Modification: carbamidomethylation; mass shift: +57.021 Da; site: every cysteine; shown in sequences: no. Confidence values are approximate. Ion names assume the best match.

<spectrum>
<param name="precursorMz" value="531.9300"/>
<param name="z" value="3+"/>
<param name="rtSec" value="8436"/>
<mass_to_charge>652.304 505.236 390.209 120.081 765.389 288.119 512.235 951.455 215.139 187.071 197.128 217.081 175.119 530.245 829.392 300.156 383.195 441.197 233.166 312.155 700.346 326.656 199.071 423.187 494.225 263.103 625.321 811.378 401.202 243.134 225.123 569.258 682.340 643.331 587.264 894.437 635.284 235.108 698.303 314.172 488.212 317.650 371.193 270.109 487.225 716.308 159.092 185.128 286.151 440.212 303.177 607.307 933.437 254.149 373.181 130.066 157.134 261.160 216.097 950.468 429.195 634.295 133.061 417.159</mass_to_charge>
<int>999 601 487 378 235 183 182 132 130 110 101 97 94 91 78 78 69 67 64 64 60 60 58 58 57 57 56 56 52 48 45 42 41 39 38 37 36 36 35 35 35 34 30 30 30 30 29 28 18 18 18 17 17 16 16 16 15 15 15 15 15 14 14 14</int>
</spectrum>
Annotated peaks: y1 +R (175.119), y2 +Q (303.177), y3 +S (390.209), y4 +D (505.236), y5 +F (652.304), y5^2 (326.656), y6 +I (765.389), y6^2 (383.195), y7 +Q[+0.9840] (894.437), y8 +G (951.455), b2 +EL (243.134), b5 +SEA (530.245), b6 +L (643.331), b7 +G (700.346), b8 +Q[+0.9840] (829.392), y2-17 (286.151), y3-17 (373.181), y4-18 (487.225), y4-17 (488.212), y5-18 (634.295), y5-17 (635.284), y5-18^2 (317.650), y8-18 (933.437), b2-18 (225.123), b3-18 (312.155), b4-18 (441.197), b5-18 (512.235), b6-18 (625.321), b7-18 (682.340), b8-18 (811.378), a2 (215.139), internal AL-28 (157.134), internal AL (185.128), internal GQ[+0.9840] (187.071), internal SE-18 (199.071), internal SQ (216.097), internal SE (217.081), internal IF-28 (233.166), internal FD-28 (235.108), internal IF (261.160), internal FD (263.103), internal SEA-18 (270.109), internal SEA (288.119), internal LGQ[+0.9840] (300.156), internal EAL (314.172), internal EALG (371.193), internal LSEA (401.202), imm F (120.081)
Putative peptide: ELSEALGQ[+0.9840]IFDSQR (confidence 0.99)
Modifications: deamidation on Q8
Calculated mass: 1592.7682 Da
Protein: Galectin-3-binding protein (LGALS3BP, Q08380)
Residues: 138-151
Organism: Homo sapiens
Neutral mass: 1592.768 Da

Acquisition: Source organism: Homo sapiens. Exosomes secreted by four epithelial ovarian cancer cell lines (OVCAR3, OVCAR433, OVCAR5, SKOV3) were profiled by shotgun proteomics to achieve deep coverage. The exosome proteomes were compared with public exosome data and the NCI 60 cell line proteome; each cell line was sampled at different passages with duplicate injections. Recorded for this sample: strain: OVCAR433; material: exosomes from cell culture; health: epithelial ovarian cancer; method: Q Exactive LC-MS/MS. Proteins were digested with trypsin. The fragments were produced by HCD.